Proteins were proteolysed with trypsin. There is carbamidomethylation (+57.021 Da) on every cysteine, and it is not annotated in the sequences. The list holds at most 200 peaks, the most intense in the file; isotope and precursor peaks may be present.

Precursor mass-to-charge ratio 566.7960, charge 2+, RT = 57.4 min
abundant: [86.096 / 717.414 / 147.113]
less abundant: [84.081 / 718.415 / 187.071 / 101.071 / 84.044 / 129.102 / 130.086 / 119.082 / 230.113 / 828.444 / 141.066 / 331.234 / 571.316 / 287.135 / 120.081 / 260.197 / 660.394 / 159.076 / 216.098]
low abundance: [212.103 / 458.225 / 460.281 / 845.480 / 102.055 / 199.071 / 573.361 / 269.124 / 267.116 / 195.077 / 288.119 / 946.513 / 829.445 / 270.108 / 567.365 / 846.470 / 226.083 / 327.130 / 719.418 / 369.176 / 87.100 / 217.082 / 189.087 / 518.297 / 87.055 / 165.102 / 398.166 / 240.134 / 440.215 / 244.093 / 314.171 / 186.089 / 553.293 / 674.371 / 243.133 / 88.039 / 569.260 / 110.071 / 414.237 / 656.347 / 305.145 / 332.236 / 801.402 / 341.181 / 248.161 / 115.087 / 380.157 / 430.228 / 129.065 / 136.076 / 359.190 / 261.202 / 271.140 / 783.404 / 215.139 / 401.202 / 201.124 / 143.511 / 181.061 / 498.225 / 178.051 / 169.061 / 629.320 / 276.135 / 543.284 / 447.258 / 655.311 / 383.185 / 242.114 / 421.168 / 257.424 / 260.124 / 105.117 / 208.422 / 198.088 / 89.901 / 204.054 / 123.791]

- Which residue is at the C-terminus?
  Lysine, i.e. K.

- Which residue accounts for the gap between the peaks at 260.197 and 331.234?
  Delta = 71.037; match: alanine (A) (residue mass 71.037).

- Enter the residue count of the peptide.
  The peptide has 11 residues.

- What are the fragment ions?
  84.044	imm. E-H2O
84.081	imm. K-NH3
86.096	imm. L/I
87.100	imm. L/I iso1
88.039	imm. D
101.071	imm. Q
102.055	imm. E
129.102	y1-H2O
130.086	y1-NH3
147.113	y1
159.076	a2
169.061	b2-H2O
186.089	int. QG
187.071	b2
189.087	int. DT-CO
199.071	int. DT-H2O
201.124	int. SL
212.103	int. TQ-H2O
215.139	int. LE-CO
217.082	int. DT
230.113	int. TQ
243.133	int. LE
260.124	a3
260.197	y2
261.202	y2 iso1
269.124	int. TQG-H2O
270.108	b3-H2O
287.135	int. TQG
288.119	b3
314.171	int. LEA
331.234	y3
332.236	y3 iso1
398.166	b4-H2O
401.202	int. SLEA
414.237	y8-H2O^2+
460.281	y4
573.361	y5
655.311	b7-H2O
660.394	y6
717.414	y7
718.415	y7 iso1
719.418	y7 iso2
828.444	y8-NH3
829.445	y8-NH3 iso1
845.480	y8
946.513	y9

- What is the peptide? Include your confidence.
  ADTQGSLEAIK - firm, 99%

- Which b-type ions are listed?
  b2 and b3.

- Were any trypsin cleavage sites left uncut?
  It has none.

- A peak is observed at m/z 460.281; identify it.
  Assignment for m/z 460.281: y4, i.e. the last 4 residues (EAIK), charge 1+.

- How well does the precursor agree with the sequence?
  The calculated m/z equals 566.7959; accordingly, the error equals +0.2 ppm.